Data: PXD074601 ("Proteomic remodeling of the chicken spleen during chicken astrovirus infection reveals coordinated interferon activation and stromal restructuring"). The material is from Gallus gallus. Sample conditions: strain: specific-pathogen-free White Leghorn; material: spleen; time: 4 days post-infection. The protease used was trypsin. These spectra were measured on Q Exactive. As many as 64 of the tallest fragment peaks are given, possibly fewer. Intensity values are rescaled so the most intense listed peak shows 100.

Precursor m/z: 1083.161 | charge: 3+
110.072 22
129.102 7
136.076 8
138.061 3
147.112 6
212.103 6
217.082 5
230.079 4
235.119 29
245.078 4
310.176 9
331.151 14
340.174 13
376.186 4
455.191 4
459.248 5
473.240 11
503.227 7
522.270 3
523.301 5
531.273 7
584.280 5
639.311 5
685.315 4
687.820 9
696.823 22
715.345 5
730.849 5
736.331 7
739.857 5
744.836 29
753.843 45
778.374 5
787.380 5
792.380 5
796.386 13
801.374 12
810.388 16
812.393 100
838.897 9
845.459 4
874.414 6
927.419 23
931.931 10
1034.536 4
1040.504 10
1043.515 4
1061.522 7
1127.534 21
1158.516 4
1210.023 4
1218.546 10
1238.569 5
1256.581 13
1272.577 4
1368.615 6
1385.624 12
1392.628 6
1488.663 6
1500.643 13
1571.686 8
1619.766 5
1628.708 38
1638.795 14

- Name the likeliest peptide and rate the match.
  HPNKPSLATDSEDNIGADEESLDPNQYYK
Match confidence: 99%
Alternatives: nothing close

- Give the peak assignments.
  110.072 = Imm-H, 129.102 = y1-18, 136.076 = Imm-Y, 147.112 = y1, 212.103 = int(PN), 217.082 = int(TD), 230.079 = int(DN), 235.119 = b2, 245.078 = int(ED), 310.176 = y2, 331.151 = b3-18, 455.191 = int(QYY), 459.248 = b4-18, 473.240 = y3, 503.227 = int(PNQY), 522.270 = b10-18(2+), 531.273 = b10(2+), 639.311 = b12(2+), 687.820 = b13-18(2+), 696.823 = b13(2+), 715.345 = y5, 744.836 = b14-18(2+), 753.843 = b14(2+), 801.374 = b15-18(2+), 810.388 = b15(2+), 812.393 = y6, 838.897 = b16(2+), 845.459 = b8, 874.414 = b17(2+), 927.419 = y7, 931.931 = b18(2+), 1040.504 = y8, 1127.534 = y9, 1210.023 = b23-17(2+), 1218.546 = b23(2+), 1238.569 = y10-18, 1256.581 = y10, 1385.624 = y11, 1392.628 = b13, 1488.663 = b14-18, 1500.643 = y12, 1571.686 = y13, 1619.766 = b15, 1628.708 = y14

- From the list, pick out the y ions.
  y1, y2, y3, y5, y6, y7, y8, y9, y10, y11, y12, y13 and y14.

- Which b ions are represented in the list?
  b2, b8, b10, b12, b13, b14, b15, b16, b17, b18 and b23.

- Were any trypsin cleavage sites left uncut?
  No site was missed.